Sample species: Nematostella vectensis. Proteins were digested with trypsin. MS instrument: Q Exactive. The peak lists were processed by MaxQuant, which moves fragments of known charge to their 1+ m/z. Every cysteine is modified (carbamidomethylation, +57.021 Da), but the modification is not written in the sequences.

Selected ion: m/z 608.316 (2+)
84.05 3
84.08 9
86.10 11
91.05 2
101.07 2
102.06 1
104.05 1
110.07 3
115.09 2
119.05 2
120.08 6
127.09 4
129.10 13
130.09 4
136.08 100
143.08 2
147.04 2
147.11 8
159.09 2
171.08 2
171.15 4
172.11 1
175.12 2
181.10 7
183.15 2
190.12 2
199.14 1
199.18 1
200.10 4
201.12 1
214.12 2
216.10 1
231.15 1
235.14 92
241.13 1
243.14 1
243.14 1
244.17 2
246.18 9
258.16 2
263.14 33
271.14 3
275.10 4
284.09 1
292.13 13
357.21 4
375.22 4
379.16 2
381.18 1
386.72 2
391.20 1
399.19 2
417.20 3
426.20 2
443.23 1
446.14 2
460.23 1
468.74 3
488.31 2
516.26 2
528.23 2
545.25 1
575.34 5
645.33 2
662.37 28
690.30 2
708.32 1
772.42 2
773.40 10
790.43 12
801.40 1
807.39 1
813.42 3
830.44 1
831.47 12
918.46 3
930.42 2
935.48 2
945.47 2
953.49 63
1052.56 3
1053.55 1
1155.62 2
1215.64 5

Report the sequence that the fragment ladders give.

Precursor record: m/z 608.316 | charge 2+ | neutral mass 1214.617 Da.

From a start of water plus a proton (19.018), the y ions read from the C-terminal end:
y1 147.11: +128.09 = K
y2 246.18: +99.07 = V
y3 375.22: +129.04 = E
y4 488.31: +113.09 = L/I
y5 575.34: +87.03 = S
y6 662.37: +87.03 = S
y7 790.43: +128.06 = Q
y8 953.49: +163.06 = Y
y9 1052.56: +99.07 = V
What remains between the final y ion and the whole peptide (MH+)? 163.06 = Y

b ions read from the N-terminal end; the starting point is a proton (1.007):
b2 263.14: +262.13 = a gap that fits V + Y (order open)
b3 426.20: +163.06 = Y

Match: YVYQSSLEVK, calculated mass 1214.618 Da. The steps do not tell L from I, so the letters chosen there are not shown by the ladders.

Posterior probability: 0.99
Explained peaks: 147.11 is y1+, 246.18 is y2+, 375.22 is y3+, 488.31 is y4+, 575.34 is y5+, 662.37 is y6+, 790.43 is y7+, 953.49 is y8+, 1052.56 is y9+, 263.14 is b2+, 426.20 is b3+, 129.10 is y1-H2O+, 130.09 is y1-NH3+, 357.21 is y3-H2O+, 772.42 is y7-H2O+, 773.40 is y7-NH3+, 386.72 is y7-H2O++, 935.48 is y8-H2O+, 468.74 is y8-NH3++, 235.14 is a2+, 201.12 is internal-SL, 216.10 is internal-QS, 292.13 is internal-YQ, 379.16 is internal-YQS, 391.20 is internal-VYQ, 417.20 is internal-SSLE, 84.05 is immonium E-H2O, 84.08 is immonium K-NH3, 86.10 is immonium L/I, 101.07 is immonium Q, 102.06 is immonium E, 136.08 is immonium Y